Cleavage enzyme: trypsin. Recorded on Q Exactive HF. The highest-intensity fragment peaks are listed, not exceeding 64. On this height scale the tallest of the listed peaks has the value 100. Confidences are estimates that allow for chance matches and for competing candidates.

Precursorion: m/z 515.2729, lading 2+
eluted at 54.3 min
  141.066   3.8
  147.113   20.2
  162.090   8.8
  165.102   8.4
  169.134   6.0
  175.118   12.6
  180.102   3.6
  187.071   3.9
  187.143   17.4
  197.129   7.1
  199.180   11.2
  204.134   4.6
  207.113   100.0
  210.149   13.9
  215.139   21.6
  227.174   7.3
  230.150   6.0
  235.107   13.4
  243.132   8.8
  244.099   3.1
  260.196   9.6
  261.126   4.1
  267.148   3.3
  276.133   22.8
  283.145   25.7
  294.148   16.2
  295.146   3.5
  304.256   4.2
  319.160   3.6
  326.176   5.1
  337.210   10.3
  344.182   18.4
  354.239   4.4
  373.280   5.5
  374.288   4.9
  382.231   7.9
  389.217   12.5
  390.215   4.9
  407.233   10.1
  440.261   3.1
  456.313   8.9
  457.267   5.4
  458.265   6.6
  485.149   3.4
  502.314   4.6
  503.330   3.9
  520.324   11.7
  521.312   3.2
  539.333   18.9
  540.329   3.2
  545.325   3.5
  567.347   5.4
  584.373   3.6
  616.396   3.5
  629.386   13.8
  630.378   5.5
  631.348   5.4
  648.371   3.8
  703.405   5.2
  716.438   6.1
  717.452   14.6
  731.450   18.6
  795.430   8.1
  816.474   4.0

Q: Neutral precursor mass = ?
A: By the relation M = (m/z − 1.00728) × 2, M is 1028.531 Da.

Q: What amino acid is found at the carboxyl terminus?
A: Lysine, i.e. K.

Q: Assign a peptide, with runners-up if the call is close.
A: SFFQLLM(+15.99)K
Assignment confidence: 0.90

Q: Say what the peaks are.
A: y1 = 147.113; a2 = 207.113; y2-64 = 230.150; b2 = 235.107; y2 = 294.148; internal FQL = 389.217; y3 = 407.233; y4 = 520.324; y5-64 = 584.373; y5-17 = 631.348; y5 = 648.371; y6 = 795.430

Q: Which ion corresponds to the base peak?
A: What appears at m/z 207.113 is a2, namely the first 2 residues (SF), charge 1+, minus CO.